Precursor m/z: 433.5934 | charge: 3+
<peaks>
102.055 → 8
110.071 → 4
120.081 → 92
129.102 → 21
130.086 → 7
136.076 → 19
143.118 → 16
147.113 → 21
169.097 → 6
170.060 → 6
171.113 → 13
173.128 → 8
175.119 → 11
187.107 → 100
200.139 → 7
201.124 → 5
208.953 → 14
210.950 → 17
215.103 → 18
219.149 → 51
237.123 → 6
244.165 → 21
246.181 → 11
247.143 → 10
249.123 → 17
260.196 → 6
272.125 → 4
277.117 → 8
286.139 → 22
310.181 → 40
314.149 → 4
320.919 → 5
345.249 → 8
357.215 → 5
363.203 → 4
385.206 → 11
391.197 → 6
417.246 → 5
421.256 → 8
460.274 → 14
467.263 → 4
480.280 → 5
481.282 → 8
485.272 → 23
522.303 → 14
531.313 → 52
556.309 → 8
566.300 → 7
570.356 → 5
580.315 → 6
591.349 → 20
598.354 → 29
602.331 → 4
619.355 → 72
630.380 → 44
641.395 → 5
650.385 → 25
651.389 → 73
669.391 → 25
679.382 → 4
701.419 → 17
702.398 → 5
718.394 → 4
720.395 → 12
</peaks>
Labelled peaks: no assignments
Hits: no peptide assigned
Neutral mass: 1297.758 Da

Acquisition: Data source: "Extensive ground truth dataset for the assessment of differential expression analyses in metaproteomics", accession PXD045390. The protein sample was treated with trypsin for digestion. Data were collected with HCD fragmentation on Orbitrap Exploris 480.